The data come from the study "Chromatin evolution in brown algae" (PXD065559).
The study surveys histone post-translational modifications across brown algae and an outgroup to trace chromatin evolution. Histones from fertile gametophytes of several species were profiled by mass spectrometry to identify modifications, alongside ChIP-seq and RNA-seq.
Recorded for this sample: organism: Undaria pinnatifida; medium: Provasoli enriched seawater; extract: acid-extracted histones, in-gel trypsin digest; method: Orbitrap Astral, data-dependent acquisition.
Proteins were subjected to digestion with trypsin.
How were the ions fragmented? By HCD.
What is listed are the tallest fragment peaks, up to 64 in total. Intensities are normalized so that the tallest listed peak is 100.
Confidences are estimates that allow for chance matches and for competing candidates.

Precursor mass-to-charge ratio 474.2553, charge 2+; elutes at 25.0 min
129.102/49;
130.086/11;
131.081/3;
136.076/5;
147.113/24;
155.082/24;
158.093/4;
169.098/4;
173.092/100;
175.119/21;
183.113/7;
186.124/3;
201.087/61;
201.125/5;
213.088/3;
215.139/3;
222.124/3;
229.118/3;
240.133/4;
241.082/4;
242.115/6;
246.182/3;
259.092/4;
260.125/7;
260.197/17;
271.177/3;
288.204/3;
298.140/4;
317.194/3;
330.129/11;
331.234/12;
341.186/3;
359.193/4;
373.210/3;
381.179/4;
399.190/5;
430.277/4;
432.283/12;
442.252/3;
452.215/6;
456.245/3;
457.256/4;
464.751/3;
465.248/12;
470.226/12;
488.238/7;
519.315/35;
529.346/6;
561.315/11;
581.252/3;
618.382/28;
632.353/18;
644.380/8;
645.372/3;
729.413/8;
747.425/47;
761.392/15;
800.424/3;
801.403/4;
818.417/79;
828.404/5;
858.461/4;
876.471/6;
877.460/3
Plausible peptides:
  AEEVSTAIK: near certain, 99%
Mods: none
Calculated mass: 946.4971 Da
Explained intensity: 61%
Cleavages seen: 8 of 8
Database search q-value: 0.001
Neutral mass: 946.496 Da
Marked peaks:
173.09: a2
201.09: b2
129.10: y1-H2O
747.43: y7
519.32: y5
618.38: y6
147.11: y1
260.20: y2
465.25: prec-H2O++
331.23: y3
432.28: y4
330.13: b3
130.09: y1-NH3
729.41: y7-H2O
260.13: internal STA
876.47: y8
242.12: internal STA-H2O
201.13: internal EV-CO
259.09: internal EE
858.46: y8-H2O
359.19: internal VSTA
801.40: b8
241.08: internal EE-H2O
373.21: internal STAI
229.12: internal EV